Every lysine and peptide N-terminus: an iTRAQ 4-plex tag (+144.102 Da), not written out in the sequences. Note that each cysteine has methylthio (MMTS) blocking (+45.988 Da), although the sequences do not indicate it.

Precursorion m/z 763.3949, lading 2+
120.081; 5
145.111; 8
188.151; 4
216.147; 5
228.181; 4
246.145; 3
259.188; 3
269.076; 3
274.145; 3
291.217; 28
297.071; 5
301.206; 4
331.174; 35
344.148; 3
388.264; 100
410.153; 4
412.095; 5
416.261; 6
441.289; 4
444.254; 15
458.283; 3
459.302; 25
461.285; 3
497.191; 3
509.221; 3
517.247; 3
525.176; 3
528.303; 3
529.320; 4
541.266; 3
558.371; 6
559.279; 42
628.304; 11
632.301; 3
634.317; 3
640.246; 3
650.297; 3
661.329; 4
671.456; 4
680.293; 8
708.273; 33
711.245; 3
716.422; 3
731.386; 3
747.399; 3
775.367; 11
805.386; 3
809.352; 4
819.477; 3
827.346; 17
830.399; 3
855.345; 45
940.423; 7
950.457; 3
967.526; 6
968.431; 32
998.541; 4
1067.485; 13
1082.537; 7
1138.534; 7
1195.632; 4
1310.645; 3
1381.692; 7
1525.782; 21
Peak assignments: {"F immonium": 120.081, "a1": 188.151, "b1": 216.147, "internal CF-CO": 269.076, "y1": 291.217, "internal CF": 297.071, "b2": 331.174, "y2": 388.264, "internal CFL": 410.153, "internal DCF": 412.095, "a3": 416.261, "y3-H2O": 441.289, "b3": 444.254, "y3": 459.302, "internal CFLV": 509.221, "b4-H2O": 541.266, "y4": 558.371, "b4": 559.279, "y5": 671.456, "b5": 708.273, "a6": 827.346, "b6": 855.345, "y7": 967.526, "b7": 968.431, "b8": 1067.485, "y8": 1082.537, "b9": 1138.534, "y9": 1195.632, "y10": 1310.645, "prec": 1525.782}
Likeliest peptide: ADLDCFLVAPK
Certainty: near certain
Runners-up: -
Modifications: only the fixed ones
Precursor error: -11.2 ppm
Intensity explained: 78%
Bonds covered: 10 of 10
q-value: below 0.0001
Species: Acidithiobacillus ferrooxidans
Neutral mass: 1524.775 Da

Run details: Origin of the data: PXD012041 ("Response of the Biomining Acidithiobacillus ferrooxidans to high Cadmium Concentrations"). The sample material stems from Acidithiobacillus ferrooxidans ATCC 53993. Sample conditions: strain: ATCC 53993; material: cells; itraq mix: control (114), adapted to 100 mM CdSO4 (115), 60 min shock in 75 mM CdSO4 (116). Digest: trypsin. What were the spectra measured on? TripleTOF 5600.